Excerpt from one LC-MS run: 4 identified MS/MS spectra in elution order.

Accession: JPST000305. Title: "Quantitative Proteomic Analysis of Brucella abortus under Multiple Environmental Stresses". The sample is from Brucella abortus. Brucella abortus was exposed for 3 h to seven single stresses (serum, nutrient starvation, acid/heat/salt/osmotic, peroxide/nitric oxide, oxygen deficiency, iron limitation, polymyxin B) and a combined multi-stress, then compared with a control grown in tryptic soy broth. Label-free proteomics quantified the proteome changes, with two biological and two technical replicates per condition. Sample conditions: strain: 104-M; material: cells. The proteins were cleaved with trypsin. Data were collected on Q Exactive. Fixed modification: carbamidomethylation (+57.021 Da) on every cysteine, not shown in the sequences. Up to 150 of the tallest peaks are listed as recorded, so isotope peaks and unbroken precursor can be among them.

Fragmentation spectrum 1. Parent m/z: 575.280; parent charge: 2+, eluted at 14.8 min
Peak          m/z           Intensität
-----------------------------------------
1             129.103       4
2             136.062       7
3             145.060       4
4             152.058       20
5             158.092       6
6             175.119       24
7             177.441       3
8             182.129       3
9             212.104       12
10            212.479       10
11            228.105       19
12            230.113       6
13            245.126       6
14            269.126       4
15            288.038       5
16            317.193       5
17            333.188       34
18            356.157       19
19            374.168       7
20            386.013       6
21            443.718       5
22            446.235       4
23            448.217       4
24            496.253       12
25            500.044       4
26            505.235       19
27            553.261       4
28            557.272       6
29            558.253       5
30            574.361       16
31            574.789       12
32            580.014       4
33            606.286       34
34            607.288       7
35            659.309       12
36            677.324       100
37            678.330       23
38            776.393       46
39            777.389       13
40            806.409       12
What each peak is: 175.119 (y_1) | 333.188 (y_3) | 448.217 (y_4) | 505.235 (y_5) | 606.286 (y_6) | 677.324 (y_7) | 776.393 (y_8) | 145.060 (b_2) | 374.168 (b_4) | 158.092 (y_1-NH3) | 659.309 (y_7-H2O) | 356.157 (b_4-H2O) | 212.104 (int TQ-H2O) | 230.113 (int TQ) | 607.288 (y_6 isotope) | 678.330 (y_7 isotope)
Assignment: SGTQVATGDTGR (99%)
Modified residues: none
Theoretical neutral mass: 1148.5422 Da
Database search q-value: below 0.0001
Protein: Organic solvent tolerance-like N-terminal domain-containing protein (BruAb1_0152, Q57FM0)
Order not shown by the fragments: S1-G2, T3-Q4, T10-G11

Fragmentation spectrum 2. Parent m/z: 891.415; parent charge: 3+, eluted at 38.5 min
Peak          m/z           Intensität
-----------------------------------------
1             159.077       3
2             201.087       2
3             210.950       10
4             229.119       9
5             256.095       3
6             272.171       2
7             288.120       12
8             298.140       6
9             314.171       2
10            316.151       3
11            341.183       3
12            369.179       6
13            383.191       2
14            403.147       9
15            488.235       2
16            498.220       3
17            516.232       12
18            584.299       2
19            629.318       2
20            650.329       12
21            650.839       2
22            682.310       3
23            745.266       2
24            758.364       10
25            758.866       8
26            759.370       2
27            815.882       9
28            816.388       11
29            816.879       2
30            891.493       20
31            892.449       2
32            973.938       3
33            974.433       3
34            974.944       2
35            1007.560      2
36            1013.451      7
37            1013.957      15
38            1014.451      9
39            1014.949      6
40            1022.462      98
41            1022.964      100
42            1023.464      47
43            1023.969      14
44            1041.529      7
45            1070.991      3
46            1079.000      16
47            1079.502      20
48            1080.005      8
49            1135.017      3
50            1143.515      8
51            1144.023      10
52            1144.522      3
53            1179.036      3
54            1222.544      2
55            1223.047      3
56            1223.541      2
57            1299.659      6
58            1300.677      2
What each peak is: 272.171 (y_2) | 1007.560 (y_9) | 1299.659 (y_11) | 650.329 (y_11²⁺) | 758.364 (y_13²⁺) | 815.882 (y_14²⁺) | 973.938 (y_17²⁺) | 1022.462 (y_18²⁺) | 1079.000 (y_19²⁺) | 1143.515 (y_20²⁺) | 1179.036 (y_21²⁺) | 1222.544 (y_22²⁺) | 229.119 (b_2) | 316.151 (b_3) | 516.232 (b_5) | 629.318 (b_6) | 1013.451 (y_18-H2O²⁺) | 1013.957 (y_18-NH3²⁺) | 1135.017 (y_20-NH3²⁺) | 298.140 (b_3-H2O) | 369.179 (b_4-H2O) | 498.220 (b_5-H2O) | 488.235 (a_5) | 159.077 (int SA) | 201.087 (int AE) | 288.120 (int SAE) | 314.171 (int AEL) | 403.147 (int DSAE) | 758.866 (y_13²⁺ isotope) | 759.370 (y_13²⁺ 2nd isotope) | 816.388 (y_14²⁺ isotope) | 974.433 (y_17²⁺ isotope) | 974.944 (y_17²⁺ 2nd isotope) | 1014.451 (y_18-NH3²⁺ isotope) | 1014.949 (y_18-NH3²⁺ 2nd isotope) | 1022.964 (y_18²⁺ isotope) | 1023.464 (y_18²⁺ 2nd isotope) | 1023.969 (y_18²⁺ 3rd isotope) | 1079.502 (y_19²⁺ isotope) | 1080.005 (y_19²⁺ 2nd isotope) | 1144.023 (y_20²⁺ isotope) | 1144.522 (y_20²⁺ 2nd isotope) | 1223.047 (y_22²⁺ isotope) | 1223.541 (y_22²⁺ 2nd isotope)
Assignment: LDSAELPSNDDTDYETGNLGHRPR (90%)
Modified residues: none
Theoretical neutral mass: 2671.2110 Da
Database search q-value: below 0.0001
Protein: Glutamine synthetase (glnA, Q57DC5)
Order not shown by the fragments: L1-D2, S8-D10, T12-D13, Y14-E15, T16-R22, P23-R24

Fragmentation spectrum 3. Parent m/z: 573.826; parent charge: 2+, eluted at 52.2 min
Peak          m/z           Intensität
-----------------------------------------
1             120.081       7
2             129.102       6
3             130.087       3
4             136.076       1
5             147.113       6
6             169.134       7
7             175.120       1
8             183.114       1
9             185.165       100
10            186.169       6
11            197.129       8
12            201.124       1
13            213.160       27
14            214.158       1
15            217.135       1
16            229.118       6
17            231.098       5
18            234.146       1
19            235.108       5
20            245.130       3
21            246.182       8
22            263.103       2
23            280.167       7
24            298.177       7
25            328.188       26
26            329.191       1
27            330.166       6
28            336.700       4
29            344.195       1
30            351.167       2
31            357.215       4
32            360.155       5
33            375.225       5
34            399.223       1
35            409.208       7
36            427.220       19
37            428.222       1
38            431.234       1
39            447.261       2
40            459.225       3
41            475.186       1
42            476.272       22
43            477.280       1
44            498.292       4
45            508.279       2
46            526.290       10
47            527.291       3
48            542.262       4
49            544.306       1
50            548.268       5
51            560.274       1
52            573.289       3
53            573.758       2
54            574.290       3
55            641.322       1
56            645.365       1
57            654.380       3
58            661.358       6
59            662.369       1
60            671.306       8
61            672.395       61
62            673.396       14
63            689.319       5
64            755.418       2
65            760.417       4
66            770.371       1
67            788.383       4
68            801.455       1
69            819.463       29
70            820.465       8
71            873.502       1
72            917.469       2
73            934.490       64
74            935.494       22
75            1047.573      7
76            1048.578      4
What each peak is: 147.113 (y_1) | 246.182 (y_2) | 375.225 (y_3) | 476.272 (y_4) | 672.395 (y_6) | 336.700 (y_6²⁺) | 819.463 (y_7) | 934.490 (y_8) | 1047.573 (y_9) | 213.160 (b_2) | 328.188 (b_3) | 129.102 (y_1-H2O) | 130.087 (y_1-NH3) | 357.215 (y_3-H2O) | 654.380 (y_6-H2O) | 801.455 (y_7-H2O) | 917.469 (y_8-NH3) | 185.165 (a_2) | 169.134 (int PV-CO) | 183.114 (int VT-H2O) | 197.129 (int PV) | 201.124 (int VT) | 217.135 (int FP-CO) | 229.118 (int ID) | 231.098 (int TE) | 235.108 (int DF-CO) | 245.130 (int FP) | 263.103 (int DF) | 280.167 (int PVT-H2O) | 298.177 (int PVT) | 330.166 (int VTE) | 344.195 (int FPV) | 360.155 (int DFP) | 427.220 (int PVTE) | 459.225 (int DFPV) | 526.290 (int PVTEV) | 120.081 (immonium F) | 186.169 (a_2 isotope) | 329.191 (b_3 isotope) | 428.222 (int PVTE isotope) | 477.280 (y_4 isotope) | 527.291 (int PVTEV isotope) | 673.396 (y_6 isotope) | 820.465 (y_7 isotope) | 935.494 (y_8 isotope) | 1048.578 (y_9 isotope)
Assignment: VIDFPVTEVK (99%)
Modified residues: none
Theoretical neutral mass: 1145.6332 Da
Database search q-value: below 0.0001
Protein: Phenylalanine--tRNA ligase beta subunit (pheT, Q57AD9)
Order not shown by the fragments: P5-V6

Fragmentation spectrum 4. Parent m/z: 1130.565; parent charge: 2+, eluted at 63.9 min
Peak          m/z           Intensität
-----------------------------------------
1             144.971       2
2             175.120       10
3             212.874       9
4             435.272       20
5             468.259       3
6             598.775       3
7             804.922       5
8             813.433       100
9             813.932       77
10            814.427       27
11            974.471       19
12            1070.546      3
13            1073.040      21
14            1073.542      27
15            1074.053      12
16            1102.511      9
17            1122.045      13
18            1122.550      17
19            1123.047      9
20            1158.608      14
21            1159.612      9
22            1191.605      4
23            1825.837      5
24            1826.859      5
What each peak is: 175.120 (y_1) | 435.272 (y_3) | 1158.608 (y_9) | 813.433 (y_13²⁺) | 1073.040 (y_17²⁺) | 1102.511 (b_9) | 1825.837 (b_15) | 804.922 (y_13-NH3²⁺) | 1122.045 (parent-NH3²⁺) | 468.259 (int DPVR) | 813.932 (y_13²⁺ isotope) | 814.427 (y_13²⁺ 2nd isotope) | 1073.542 (y_17²⁺ isotope) | 1074.053 (y_17²⁺ 2nd isotope) | 1122.550 (parent-NH3²⁺ isotope) | 1123.047 (parent-NH3²⁺ 2nd isotope) | 1159.612 (y_9 isotope)
Assignment: DYQLDPVRDFPQHVDFLR (90%)
Modified residues: none
Theoretical neutral mass: 2259.1073 Da
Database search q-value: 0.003
Protein: Large ribosomal subunit protein bL25 (rplY, Q57BY2)
Order not shown by the fragments: Y2-D5, P6-D9, F10-D15, F16-L17